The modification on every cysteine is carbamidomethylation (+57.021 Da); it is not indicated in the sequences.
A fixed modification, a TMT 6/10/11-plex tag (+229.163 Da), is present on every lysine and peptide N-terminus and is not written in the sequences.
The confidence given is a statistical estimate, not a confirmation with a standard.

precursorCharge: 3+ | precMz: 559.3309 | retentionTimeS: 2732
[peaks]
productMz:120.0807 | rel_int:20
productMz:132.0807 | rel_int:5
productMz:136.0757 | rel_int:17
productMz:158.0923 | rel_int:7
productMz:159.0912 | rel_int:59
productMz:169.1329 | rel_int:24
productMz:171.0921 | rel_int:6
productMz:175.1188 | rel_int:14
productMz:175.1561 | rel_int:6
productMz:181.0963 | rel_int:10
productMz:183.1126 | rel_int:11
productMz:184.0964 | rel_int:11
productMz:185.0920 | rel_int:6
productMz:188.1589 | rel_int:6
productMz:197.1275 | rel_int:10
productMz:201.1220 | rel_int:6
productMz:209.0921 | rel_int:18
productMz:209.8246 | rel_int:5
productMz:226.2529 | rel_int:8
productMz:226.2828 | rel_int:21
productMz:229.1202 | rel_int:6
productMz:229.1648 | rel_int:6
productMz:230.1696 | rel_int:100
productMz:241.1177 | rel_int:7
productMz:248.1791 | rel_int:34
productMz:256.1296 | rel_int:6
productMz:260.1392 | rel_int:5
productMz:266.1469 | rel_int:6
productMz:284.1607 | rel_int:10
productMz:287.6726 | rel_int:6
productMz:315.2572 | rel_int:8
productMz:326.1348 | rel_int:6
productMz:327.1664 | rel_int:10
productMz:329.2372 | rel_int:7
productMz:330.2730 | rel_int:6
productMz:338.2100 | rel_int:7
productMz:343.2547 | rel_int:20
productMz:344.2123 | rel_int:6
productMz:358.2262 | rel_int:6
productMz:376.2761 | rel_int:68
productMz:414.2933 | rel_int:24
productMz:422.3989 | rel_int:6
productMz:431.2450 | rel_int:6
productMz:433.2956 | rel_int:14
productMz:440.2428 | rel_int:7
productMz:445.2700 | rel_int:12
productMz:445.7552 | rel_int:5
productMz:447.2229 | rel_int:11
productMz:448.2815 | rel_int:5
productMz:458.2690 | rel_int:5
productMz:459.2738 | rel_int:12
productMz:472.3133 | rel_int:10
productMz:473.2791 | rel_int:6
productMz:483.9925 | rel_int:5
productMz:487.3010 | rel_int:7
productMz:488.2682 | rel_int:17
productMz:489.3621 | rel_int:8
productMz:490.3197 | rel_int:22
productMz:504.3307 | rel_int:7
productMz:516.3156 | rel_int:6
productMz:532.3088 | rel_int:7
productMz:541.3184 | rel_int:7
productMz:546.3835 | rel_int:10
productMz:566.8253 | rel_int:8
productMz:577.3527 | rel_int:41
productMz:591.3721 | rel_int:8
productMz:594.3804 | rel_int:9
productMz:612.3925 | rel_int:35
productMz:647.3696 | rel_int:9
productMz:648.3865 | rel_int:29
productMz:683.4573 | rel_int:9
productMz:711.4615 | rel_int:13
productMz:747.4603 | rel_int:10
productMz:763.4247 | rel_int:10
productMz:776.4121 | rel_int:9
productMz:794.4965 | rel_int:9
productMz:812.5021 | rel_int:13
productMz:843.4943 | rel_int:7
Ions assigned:
m/z 376.2761: y1+
m/z 490.3197: y2+
m/z 577.3527: y3+
m/z 763.4247: y4+
m/z 343.2547: b1+
m/z 414.2933: b2+
m/z 612.3925: b4+
m/z 711.4615: b5+
m/z 812.5021: b6+
m/z 594.3804: b4-H2O+
m/z 794.4965: b6-H2O+
m/z 315.2572: a1+
m/z 159.0912: immonium W
m/z 230.1696: intact tag
Suggested sequence: IAPTVTTWSNK, probability 0.99
Modifications: only the fixed ones; Bonds covered: 9 of 10; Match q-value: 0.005; From protein: Isoform 7 of Protein transport protein Sec31A (SEC31A, O94979-7); Protein positions: 570-580; Measured neutral mass: 1674.971 Da; Order not fixed by the main ion series: P3-T4

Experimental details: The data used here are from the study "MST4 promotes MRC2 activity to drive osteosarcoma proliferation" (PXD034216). Organism: Homo sapiens. Proteins were digested with trypsin. Spectra from Orbitrap Fusion, fragmentation method HCD.